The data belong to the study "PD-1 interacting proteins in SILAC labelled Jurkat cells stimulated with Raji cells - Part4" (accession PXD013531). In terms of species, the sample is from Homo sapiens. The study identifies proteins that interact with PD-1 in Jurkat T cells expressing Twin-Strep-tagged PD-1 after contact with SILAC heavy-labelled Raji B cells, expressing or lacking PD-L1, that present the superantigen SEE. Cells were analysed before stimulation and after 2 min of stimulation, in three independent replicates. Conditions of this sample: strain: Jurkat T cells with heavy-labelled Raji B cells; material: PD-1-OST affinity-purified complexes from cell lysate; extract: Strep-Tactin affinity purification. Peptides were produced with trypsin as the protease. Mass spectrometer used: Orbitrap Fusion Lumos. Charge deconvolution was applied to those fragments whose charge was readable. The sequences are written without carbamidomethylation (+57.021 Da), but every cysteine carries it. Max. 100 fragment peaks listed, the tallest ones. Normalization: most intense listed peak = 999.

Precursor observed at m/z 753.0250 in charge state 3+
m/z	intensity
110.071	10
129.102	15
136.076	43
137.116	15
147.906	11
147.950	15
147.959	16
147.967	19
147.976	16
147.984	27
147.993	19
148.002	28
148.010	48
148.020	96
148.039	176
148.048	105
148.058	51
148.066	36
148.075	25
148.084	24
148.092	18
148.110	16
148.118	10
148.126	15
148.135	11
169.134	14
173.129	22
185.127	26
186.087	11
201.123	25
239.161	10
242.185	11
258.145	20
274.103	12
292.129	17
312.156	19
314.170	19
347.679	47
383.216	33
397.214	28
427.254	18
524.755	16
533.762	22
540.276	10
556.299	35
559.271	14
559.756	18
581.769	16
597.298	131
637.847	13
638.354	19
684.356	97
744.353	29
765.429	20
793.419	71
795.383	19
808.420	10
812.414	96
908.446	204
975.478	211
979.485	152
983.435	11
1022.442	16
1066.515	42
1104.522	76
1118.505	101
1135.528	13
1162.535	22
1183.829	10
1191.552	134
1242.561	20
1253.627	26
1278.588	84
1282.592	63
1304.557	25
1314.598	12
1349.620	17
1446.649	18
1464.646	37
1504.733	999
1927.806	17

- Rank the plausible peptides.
  R(+10)QTSGGPVDASSEYQQELER(+10) (confident, 99%)

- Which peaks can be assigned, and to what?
  136.076 → immonium Y
148.092 → b(2)^2
185.127 → y(1)
274.103 → int(DAS)
292.129 → int(YQ)
312.156 → int(PVD)
314.170 → y(2)
347.679 → b(7)^2
397.214 → b(8)^2
427.254 → y(3)
524.755 → b(11)-18^2
533.762 → b(11)^2
540.276 → b(5)
556.299 → y(4)
597.298 → b(6)
684.356 → y(5)
765.429 → a(8)
793.419 → b(8)
795.383 → y(6)-17
812.414 → y(6)
908.446 → b(9)
975.478 → y(7)
979.485 → b(10)
1066.515 → b(11)
1104.522 → y(8)
1135.528 → b(12)-18
1191.552 → y(9)
1278.588 → y(10)
1282.592 → b(13)
1349.620 → y(11)
1446.649 → y(12)-18
1464.646 → y(12)

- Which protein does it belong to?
  ATP synthase peripheral stalk subunit F6, mitochondrial (ATP5PF, P18859), residues 54 to 73.

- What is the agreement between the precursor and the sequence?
  Computed m/z 753.0247, giving +0.4 ppm error.